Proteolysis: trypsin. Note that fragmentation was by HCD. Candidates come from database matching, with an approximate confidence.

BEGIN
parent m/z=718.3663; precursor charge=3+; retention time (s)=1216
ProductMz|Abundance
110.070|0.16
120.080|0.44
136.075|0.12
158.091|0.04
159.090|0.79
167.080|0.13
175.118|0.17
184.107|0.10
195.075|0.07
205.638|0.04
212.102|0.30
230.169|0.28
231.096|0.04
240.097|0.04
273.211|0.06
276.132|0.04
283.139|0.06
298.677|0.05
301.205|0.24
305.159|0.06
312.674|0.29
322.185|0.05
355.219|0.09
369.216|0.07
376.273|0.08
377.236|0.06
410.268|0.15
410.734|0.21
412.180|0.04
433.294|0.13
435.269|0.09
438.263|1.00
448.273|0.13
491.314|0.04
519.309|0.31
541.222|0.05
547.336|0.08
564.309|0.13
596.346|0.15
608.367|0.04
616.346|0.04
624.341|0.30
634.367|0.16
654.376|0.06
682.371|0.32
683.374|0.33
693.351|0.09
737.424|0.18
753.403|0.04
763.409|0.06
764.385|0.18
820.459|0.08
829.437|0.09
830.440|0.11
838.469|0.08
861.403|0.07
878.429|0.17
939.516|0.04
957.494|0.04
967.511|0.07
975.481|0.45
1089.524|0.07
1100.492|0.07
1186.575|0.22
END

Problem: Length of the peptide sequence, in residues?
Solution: Length: 16 residues.

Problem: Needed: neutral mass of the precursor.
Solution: 2152.077 Da, calculated as (m/z − 1.00728) × 3.

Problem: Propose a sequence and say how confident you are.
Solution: (tmt)-AHWLTEPNPNAEELFR
Reliability: secure

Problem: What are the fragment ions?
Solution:
110.070	H immonium
120.080	F immonium
158.091	y1-NH3
159.090	W immonium
175.118	y1
184.107	PN-CO internal
212.102	PN internal
230.169	cleaved tag
231.096	TE internal
273.211	a1
283.139	PNA internal
301.205	b1
305.159	y2-NH3
312.674	b3 2+
322.185	y2
369.216	b4 2+
410.268	a2
410.734	b5-H2O 2+
412.180	PNAE internal
435.269	y3
438.263	b2
541.222	PNAEE internal
564.309	y4
596.346	a3
624.341	b3
693.351	y5
737.424	b4
764.385	y6
820.459	b5-H2O
838.469	b5
861.403	y7-NH3
878.429	y7
939.516	a6
967.511	b6
975.481	y8
1089.524	y9
1186.575	y10

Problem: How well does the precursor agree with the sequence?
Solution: The theoretical value, m/z 718.3708, yields a relative error of -6.2 ppm.

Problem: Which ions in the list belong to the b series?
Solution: b1, b2, b3, b4, b5 and b6.

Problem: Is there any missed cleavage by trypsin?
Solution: Missed cleavages: none.

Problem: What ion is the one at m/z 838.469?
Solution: What appears at m/z 838.469 is b5, namely the first 5 residues (AHWLT), charge 1+.